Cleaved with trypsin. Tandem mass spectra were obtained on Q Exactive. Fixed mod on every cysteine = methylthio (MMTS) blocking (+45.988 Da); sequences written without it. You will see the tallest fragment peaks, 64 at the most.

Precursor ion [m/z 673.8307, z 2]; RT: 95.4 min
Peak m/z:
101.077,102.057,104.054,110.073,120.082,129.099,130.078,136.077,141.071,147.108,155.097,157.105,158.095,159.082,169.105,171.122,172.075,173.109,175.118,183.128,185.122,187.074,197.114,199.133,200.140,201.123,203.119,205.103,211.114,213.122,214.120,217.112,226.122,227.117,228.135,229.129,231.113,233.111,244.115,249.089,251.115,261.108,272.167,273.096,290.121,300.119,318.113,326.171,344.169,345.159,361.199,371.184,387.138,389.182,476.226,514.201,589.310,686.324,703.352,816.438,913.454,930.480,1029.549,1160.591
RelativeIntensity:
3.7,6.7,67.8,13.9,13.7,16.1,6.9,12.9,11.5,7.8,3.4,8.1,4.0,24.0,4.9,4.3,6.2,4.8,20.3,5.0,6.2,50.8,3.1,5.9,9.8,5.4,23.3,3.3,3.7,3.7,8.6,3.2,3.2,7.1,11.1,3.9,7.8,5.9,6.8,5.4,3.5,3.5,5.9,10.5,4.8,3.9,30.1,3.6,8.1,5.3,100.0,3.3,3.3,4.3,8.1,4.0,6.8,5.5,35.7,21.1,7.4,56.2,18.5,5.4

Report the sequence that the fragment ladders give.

For precursor m/z 673.8307 and charge 2+: neutral mass 1345.647 Da.

y series, C-terminal end first, starting from the mass of water plus a proton (19.018):
y1 175.118: +156.100 = R
y2 361.199: +186.081 = W
y3 476.226: +115.027 = D
y4 589.310: +113.084 = L/I
y5 703.352: +114.042 = N
y6 816.438: +113.086 = L/I
y7 930.480: +114.042 = N
y8 1029.549: +99.069 = V
y9 1160.591: +131.042 = M
MH+ minus the last y ion: 186.06 = maybe W, or A + D, or E + G; order not shown

b ladder, starting at 1.007 for a proton, read from the N-terminus:
b ion 187.074: +186.067 = maybe W, or A + D, or E + G; order not shown
b ion 318.113: +131.039 = M

Result: [gap 186.067]MVNLNLDWR, incomplete where a mass is shown. Leu and Ile weigh the same, so both are written L.

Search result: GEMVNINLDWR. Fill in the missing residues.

- GE: calculated 186.064, observed 186.067
Total: 1345.645 Da calculated, 1345.647 Da from the precursor.

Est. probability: 0.99
Assigned peaks: imm. E at 102.06, imm. M at 104.05, y1-NH3 at 158.10, y1 at 175.12, b2 at 187.07, NI-CO internal at 200.14, VN internal at 214.12, NI internal at 228.14, a3 at 290.12, b3 at 318.11, y2-NH3 at 344.17, MVN internal at 345.16, y2 at 361.20, y3 at 476.23, b5-NH3 at 514.20, y4 at 589.31, y5-NH3 at 686.32, y5 at 703.35, y6 at 816.44, y7-NH3 at 913.45, y7 at 930.48, y8 at 1029.55, y9 at 1160.59